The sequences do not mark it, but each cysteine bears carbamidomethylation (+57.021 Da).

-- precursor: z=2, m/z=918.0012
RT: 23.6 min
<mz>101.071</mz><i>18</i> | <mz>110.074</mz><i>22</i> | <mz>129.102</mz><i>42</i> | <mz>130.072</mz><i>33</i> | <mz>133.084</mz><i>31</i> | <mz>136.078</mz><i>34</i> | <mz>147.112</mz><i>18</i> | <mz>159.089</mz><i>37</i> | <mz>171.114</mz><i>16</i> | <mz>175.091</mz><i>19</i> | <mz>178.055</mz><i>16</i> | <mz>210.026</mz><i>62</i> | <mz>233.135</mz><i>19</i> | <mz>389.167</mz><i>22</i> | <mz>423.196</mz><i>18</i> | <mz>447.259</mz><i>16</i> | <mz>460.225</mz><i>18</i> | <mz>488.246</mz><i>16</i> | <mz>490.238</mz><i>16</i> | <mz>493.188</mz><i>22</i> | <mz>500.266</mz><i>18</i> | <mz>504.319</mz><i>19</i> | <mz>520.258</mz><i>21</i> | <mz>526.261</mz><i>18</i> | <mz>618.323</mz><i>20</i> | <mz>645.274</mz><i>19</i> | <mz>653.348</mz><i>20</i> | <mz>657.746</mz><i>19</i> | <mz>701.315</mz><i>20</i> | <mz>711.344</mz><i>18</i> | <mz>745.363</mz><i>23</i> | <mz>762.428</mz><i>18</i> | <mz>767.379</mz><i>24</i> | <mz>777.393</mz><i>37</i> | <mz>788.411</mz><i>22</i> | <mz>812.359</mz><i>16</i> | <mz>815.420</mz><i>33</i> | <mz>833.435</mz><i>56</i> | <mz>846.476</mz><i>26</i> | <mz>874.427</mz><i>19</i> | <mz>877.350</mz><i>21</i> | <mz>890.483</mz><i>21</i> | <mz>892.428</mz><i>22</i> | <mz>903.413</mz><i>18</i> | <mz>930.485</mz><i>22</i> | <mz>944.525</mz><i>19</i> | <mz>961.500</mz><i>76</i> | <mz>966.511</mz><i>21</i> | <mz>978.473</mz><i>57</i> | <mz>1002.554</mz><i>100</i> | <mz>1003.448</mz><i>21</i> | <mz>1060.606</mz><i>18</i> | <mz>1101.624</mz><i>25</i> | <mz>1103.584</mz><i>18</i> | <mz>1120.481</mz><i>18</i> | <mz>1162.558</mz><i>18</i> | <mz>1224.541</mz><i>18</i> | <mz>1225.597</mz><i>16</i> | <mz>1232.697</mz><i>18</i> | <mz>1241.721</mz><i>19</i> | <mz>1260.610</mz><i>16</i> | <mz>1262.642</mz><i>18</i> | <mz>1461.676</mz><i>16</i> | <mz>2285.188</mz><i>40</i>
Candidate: LKEEYAVPEGVFNVLK [good, 90%]
Mods: none
Formula: C86H135N19O25
Monoisotopic mass: 1833.9877 Da
Intensity explained: 21%
Marked peaks: 147.112 y1 +K | 1002.554 y9 | 1101.624 y10 +V | 500.266 b4 | 833.435 b7 +YAV | 930.485 b8 +P | 129.102 y1-H2O | 815.420 b7-H2O | 493.188 internal EEYA

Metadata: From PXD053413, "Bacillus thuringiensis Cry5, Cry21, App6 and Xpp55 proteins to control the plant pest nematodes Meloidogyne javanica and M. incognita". The sample is from Bacillus thuringiensis. Digestion was done with trypsin. Instrument | TripleTOF 6600.